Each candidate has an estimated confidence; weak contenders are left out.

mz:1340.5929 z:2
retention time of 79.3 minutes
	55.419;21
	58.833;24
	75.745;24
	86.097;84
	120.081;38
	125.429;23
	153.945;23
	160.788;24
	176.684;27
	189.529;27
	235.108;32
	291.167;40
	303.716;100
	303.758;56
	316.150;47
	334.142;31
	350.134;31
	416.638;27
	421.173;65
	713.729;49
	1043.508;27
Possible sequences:
- ISDFAMDVYEEEVGLFNEDWSGK [0.60]
Peaks accounted for: 86.097: imm L/I, 120.081: imm F, 291.167: y3, 316.150: b3, 334.142: DFA internal, 350.134: SDF internal, 421.173: SDFA internal

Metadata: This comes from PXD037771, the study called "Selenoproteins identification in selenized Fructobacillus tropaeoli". The sample under study is from Fructobacillus tropaeoli. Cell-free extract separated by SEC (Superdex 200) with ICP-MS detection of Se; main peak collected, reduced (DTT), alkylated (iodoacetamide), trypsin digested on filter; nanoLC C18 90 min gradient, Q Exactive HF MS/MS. Sample conditions: strain: CRL 2034; material: cell-free extract; medium: MRSf; time: 24 h growth; extract: size-exclusion chromatography selenium peak fraction, trypsin digest. Digestion: trypsin. Instrument and fragmentation method: Q Exactive HF, HCD.